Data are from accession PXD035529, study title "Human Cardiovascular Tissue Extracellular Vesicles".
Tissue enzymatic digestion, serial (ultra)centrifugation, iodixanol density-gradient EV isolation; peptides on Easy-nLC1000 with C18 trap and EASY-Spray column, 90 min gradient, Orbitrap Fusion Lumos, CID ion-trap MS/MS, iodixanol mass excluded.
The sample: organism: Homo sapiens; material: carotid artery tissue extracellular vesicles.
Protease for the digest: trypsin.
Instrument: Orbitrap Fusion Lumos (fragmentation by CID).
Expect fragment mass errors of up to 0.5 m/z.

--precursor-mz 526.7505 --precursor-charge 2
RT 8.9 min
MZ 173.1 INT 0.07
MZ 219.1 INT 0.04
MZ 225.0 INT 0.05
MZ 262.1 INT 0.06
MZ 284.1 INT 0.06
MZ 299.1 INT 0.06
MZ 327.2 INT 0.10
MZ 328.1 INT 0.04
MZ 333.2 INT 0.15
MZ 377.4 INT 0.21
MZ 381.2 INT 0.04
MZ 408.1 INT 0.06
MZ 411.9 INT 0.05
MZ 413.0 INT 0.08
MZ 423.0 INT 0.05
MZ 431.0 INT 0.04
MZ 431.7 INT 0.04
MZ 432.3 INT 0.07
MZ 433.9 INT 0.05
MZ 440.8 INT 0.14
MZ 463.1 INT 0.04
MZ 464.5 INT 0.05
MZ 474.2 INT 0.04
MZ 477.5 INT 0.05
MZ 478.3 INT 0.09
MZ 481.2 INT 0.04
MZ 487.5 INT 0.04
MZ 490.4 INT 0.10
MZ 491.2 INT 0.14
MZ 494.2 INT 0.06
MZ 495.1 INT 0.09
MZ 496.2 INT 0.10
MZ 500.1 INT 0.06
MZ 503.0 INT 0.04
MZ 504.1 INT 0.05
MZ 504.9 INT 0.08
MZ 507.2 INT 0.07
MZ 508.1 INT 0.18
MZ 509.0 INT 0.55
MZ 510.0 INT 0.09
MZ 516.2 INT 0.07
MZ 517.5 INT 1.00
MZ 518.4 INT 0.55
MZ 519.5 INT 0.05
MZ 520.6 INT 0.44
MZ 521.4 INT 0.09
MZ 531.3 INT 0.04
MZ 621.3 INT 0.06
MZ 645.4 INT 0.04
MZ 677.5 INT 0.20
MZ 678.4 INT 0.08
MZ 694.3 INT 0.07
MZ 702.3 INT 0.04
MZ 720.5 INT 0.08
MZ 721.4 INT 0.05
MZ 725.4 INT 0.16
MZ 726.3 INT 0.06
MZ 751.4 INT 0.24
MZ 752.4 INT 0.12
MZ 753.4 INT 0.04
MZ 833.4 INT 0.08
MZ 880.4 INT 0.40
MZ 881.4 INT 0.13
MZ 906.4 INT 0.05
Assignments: 262.1 = y2; 333.2 = y3; 432.3 = y4; 531.3 = y5; 694.3 = y6; 751.4 = y7; 880.4 = y8; 440.8 = y8(2+); 491.2 = y9(2+); 173.1 = b2; 621.3 = b6; 720.5 = b7; 906.4 = b9; 284.1 = b3-H2O; 702.3 = b7-H2O; 517.5 = parent-H2O(2+); 721.4 = b7 isotope; 752.4 = y7 isotope; 881.4 = y8 isotope
Possible peptides:
1. ATEGM(diox)VVADK, probability 90%
Modified residues: dioxidation on M5
Elemental formula: C42H73N11O18S
Theoretical neutral mass: 1051.4856 Da
Precursor mass error: +0.8 ppm
Bond coverage: 9 of 9
Organism: Homo sapiens
Neutral mass: 1051.486 Da